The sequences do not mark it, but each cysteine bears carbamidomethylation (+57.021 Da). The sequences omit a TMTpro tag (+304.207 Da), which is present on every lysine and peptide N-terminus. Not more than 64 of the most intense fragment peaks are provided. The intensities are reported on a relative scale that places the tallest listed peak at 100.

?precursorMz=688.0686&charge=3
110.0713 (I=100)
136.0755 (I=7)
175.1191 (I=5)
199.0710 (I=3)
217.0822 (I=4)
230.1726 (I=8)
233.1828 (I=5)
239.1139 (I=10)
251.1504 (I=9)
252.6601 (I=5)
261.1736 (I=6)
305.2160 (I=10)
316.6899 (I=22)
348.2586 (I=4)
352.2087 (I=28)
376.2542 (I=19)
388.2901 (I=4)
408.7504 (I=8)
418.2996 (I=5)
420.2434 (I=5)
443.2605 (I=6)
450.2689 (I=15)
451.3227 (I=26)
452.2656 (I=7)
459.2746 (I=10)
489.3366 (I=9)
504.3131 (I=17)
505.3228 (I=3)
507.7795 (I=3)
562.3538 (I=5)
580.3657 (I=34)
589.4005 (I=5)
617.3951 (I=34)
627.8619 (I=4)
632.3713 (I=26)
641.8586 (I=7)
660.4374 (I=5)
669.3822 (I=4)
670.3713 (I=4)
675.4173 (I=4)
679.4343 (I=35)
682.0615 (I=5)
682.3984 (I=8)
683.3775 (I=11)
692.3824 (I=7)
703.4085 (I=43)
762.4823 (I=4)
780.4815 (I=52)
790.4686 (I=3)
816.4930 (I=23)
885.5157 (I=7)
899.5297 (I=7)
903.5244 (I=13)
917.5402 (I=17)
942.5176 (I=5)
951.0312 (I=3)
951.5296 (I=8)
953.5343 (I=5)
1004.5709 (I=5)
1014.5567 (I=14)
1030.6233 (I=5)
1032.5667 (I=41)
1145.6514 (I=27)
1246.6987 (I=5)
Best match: AQQALSELHTVEK
Estimated probability: 0.99
PTMs: only the fixed ones; Mass error: +6.0 ppm; Cleavages seen: 12 of 12; Protein match: E3 ubiquitin-protein ligase UBR4 (UBR4, Q5T4S7); Taxon: Homo sapiens; Precursor neutral mass: 2061.184 Da; Residues the ladder does not order: none
Ions assigned: immonium H (110.07), int. SE-H2O (199.07), int. SE (217.08), int. HT (239.11), int. LH (251.15), whole tag (305.22), a1+ (348.26), b1+ (376.25), y5-H2O++ (450.27), y1+ (451.32), y5++ (459.27), b2+ (504.31), y2-H2O+ (562.35), y2+ (580.37), b3+ (632.37), b9++ (641.86), a4+ (675.42), y3+ (679.43), precursor-H2O+++ (682.06), precursor-NH3+++ (682.40), b10-H2O++ (683.38), b10++ (692.38), b4+ (703.41), y4+ (780.48), b5+ (816.49), b6-H2O+ (885.52), y5-H2O+ (899.53), b6+ (903.52), y5+ (917.54), a7+ (1004.57), b7-H2O+ (1014.56), y6+ (1030.62), b7+ (1032.57), b8+ (1145.65), y8+ (1246.70)

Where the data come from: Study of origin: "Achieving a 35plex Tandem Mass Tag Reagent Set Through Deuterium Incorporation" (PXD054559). Sample organism: Homo sapiens. The sample: material: cells. Enzyme used for proteolysis: trypsin. Spectra were acquired by HCD fragmentation.